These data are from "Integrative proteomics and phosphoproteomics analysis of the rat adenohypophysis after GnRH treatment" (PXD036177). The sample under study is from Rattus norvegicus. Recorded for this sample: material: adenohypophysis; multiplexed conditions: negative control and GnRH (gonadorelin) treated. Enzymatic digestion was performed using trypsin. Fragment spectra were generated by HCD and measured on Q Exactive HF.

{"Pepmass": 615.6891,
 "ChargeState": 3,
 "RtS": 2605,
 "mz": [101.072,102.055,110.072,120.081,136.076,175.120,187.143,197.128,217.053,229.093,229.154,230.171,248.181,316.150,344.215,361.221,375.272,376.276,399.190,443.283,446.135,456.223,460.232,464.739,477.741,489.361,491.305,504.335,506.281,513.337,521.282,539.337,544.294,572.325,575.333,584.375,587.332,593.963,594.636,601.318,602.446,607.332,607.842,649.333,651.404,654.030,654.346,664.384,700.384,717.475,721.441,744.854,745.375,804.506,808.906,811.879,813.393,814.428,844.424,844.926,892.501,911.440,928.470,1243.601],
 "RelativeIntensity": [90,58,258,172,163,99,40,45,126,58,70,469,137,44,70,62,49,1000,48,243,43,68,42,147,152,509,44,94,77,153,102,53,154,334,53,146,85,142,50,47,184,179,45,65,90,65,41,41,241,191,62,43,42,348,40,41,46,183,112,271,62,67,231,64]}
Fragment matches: y1 +K(tmt) at 376.276, y2 +I at 489.361, y3 +L at 602.446, y4 +D at 717.475, y5 +S at 804.506, b1 +(tmt)-N at 344.215, b2 +V at 443.283, b3 +E at 572.325, b4 +Q at 700.384, b5 +N at 814.428, b6 +N at 928.470, b6-NH3 at 911.440, int(NN) at 229.093, int(LSD) at 316.150, immonium Q at 101.072, immonium E at 102.055, cleaved tag at 230.171
Leading candidate: (tmt)-NVEQNNLSDLIK(tmt)
Match probability: 0.99
Runners-up: none in contention
Elemental formula: C74[13C]8H139N19[15N]2O26
Calculated monoisotopic mass: 1844.0409 Da
Intensity explained: 51%
Backbone bonds with an ion: 11 of 11
Taxon: Rattus norvegicus
Order taken from the database: none